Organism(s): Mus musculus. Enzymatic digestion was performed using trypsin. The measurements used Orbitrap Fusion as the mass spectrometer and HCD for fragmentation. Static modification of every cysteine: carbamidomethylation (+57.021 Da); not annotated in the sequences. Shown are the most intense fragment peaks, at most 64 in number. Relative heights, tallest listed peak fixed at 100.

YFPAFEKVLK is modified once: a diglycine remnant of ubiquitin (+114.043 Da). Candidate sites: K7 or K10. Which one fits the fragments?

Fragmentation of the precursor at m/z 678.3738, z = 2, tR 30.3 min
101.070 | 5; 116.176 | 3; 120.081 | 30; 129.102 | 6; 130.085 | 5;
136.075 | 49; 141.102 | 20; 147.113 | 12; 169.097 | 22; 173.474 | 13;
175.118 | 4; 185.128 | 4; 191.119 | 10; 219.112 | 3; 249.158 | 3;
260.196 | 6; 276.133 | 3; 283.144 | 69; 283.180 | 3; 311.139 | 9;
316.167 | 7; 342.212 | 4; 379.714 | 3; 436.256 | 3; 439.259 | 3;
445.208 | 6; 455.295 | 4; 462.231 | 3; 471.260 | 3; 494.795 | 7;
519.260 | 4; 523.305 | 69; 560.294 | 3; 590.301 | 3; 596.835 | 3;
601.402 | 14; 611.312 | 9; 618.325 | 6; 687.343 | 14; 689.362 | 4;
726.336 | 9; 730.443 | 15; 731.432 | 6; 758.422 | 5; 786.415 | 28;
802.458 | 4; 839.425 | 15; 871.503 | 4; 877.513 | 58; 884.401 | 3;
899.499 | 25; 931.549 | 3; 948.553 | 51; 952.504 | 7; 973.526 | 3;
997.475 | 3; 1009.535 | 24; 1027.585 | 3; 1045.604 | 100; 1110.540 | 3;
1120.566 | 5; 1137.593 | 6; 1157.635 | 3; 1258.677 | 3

It is K7, and not K10, that fits y_1 at 147.113, y_2 at 260.196 and b_7 at 997.475. The site turns out to be K7: YFPAFEK[GG]VLK.

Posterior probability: 99%
Annotated peaks:
- y_1 +K, 147.113
- y_2 +L, 260.196
- y_4 +K[GG]V, 601.402
- y_5 +E, 730.443
- y_6 +F, 877.513
- y_6 2+, 439.259
- y_7 +A, 948.553
- y_8 +P, 1045.604
- y_8 2+, 523.305
- y_9 2+ +F, 596.835
- b_2 +YF, 311.139
- b_7, 997.475
- y_1-H2O, 129.102
- y_1-NH3, 130.085
- y_8-H2O, 1027.585
- a_2, 283.144
- internal PA-CO, 141.102
- internal PA, 169.097
- internal AF-CO, 191.119
- internal AF, 219.112
- internal FPA, 316.167
- internal K[GG]V, 342.212
- internal PAFE, 445.208
- internal K[GG]VL, 455.295
- internal FEK[GG]V, 618.325
- internal PAFEK[GG], 687.343
- internal PAFEK[GG]V, 786.415
- imm(F), 120.081
- imm(Y), 136.075